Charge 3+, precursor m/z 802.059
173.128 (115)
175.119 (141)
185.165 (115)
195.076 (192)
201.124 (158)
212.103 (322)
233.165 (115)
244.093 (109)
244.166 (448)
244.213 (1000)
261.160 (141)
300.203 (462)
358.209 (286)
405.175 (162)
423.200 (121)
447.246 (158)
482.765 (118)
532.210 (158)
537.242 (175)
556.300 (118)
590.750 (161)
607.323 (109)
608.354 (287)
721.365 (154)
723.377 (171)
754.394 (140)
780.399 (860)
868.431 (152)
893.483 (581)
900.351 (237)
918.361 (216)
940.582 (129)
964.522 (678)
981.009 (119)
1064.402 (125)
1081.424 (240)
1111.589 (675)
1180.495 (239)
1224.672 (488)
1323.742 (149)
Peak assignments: 195.076 b2-NH3+, 212.103 b2+, 233.165 int(LF-CO), 244.093 int(NE), 244.166 y2+, 261.160 int(LF), 358.209 y3+, 423.200 int(IGDH), 447.246 y8++, 482.765 y9++, 556.300 y10++, 608.354 y5+, 723.377 y6+, 780.399 y7+, 893.483 y8+, 900.351 b8-H2O+, 918.361 b8+, 964.522 y9+, 1064.402 b9-NH3+, 1081.424 b9+, 1111.589 y10+, 1180.495 b10+, 1224.672 y11+, 1323.742 y12+
Proposed peptide: NPTTNEC(cam)TYVLFAIGDHINPK, probable
Molecular formula: C106H162N28O34S; Explained intensity: 67%; Cleavages seen: 12 of 20; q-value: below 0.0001; Protein match: Uncharacterized protein (EHI_015420, B1N399); Location: 194-214; Precursor neutral mass: 2403.155 Da; Order not fixed by the main ion series: N1-P2, T3-T8, H17-I18, P20-K21

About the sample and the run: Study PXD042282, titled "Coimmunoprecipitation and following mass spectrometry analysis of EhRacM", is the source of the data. The biological material was derived from Entamoeba histolytica HM-1:IMSS. The sample: strain: HM-1:IMSS; material: trophozoites; genotype: empty vector (pEhEx-HA mock); treatment: DSP crosslinking; medium: BIS medium; extract: anti-HA co-immunoprecipitation eluate. enzyme=trypsin. These spectra were measured on Orbitrap Fusion Lumos.